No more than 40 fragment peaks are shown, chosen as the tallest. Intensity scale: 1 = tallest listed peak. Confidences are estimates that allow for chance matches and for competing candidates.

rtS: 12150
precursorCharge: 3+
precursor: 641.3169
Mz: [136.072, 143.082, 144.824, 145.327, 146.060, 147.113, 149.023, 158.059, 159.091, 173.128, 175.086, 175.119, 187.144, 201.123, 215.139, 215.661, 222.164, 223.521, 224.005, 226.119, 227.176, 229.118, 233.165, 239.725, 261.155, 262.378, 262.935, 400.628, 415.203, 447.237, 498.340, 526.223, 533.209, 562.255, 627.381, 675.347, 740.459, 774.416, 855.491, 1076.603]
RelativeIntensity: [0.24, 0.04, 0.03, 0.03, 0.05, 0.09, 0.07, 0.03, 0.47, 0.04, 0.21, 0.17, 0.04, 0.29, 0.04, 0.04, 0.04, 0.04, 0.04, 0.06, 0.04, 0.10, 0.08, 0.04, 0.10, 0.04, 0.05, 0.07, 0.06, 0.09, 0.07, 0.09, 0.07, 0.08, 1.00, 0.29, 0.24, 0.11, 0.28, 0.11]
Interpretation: DLKEELWSM(+15.99)VIDWNK
Reliability: secure
PTMs: oxidation on M9
Chemical formula: C87H132N20O27S
Precursor mass error: -0.1 ppm
Intensity explained: 30%
From protein: Transforming growth factor-beta-induced protein ig-h3 (A0A3Q0KT37)
Neutral mass: 1920.929 Da
Order not shown by the fragments: D1-L2, K3-M9, I11-D12
Marked peaks: y1 at 147.113 | imm W at 159.091 | a2 at 201.123 | b2 at 229.118 | y2 at 261.155 | y3 at 447.237 | y5 at 675.347 | y6 at 774.416

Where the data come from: Origin (species): Schistosoma mansoni. The sample: material: male posterior third (back end); time: adult, 45 days after mouse infection; sex: male. The digest was prepared with trypsin.